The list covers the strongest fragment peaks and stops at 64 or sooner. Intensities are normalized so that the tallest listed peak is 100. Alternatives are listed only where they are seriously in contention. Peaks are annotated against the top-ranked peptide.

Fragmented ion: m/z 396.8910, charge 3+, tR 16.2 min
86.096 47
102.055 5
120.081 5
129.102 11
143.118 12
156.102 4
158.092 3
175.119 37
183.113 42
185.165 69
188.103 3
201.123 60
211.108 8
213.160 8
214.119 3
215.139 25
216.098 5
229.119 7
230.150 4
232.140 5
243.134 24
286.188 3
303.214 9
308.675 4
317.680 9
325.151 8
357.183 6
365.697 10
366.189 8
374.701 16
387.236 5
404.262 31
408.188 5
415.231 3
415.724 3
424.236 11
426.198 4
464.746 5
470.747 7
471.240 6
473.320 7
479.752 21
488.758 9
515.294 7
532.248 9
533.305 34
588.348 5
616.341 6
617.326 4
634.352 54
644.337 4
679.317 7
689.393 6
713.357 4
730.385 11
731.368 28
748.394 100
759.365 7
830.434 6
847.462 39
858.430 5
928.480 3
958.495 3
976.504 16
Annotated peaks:
- 748.394: y6
- 185.165: a2
- 201.123: internal EV-CO
- 634.352: y5
- 86.096: Imm-L/I
- 847.462: y7
- 175.119: y1
- 533.305: y4
- 404.262: y3
- 731.368: y6-NH3
- 215.139: internal IE-CO
- 243.134: internal IE
- 479.752: y8-H2O^2+
- 374.701: y6^2+
- 976.504: y8
- 730.385: y6-H2O
- 424.236: y7^2+
- 365.697: y6-H2O^2+
- 488.758: y8^2+
- 303.214: y2
- 317.680: y5^2+
- 213.160: b2
- 211.108: internal EV-H2O
- 366.189: y6-NH3^2+
- 515.294: y4-H2O
- 229.119: internal EV
- 616.341: y5-H2O
- 830.434: y7-NH3
- 102.055: Imm-E
- 216.098: internal NT
- 387.236: y3-NH3
- 308.675: y5-H2O^2+
- 230.150: internal TK
- 617.326: y5-NH3
- 214.119: internal VN
- 958.495: y8-H2O
- 415.231: y7-H2O^2+
- 415.724: y7-NH3^2+
- 286.188: y2-NH3
- 158.092: y1-NH3
- 188.103: internal NT-CO
Candidate: VIEVNTETKR, secure, 99%
Modifications: none | Calculated monoisotopic mass: 1187.6510 Da | Error: +0.1 ppm | Explained intensity: 81% | Cleavages seen: 8 of 9 | Residues whose order the peaks leave open: V1-I2

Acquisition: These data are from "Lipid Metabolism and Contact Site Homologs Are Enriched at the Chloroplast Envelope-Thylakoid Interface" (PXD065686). Sampled organism(s): Lathyrus oleraceus. Conditions of this sample: material: chloroplast membrane fraction; extract: sucrose gradient membrane fraction, in-gel tryptic digest. The sample was digested using trypsin. For these measurements the instrument was Orbitrap Eclipse.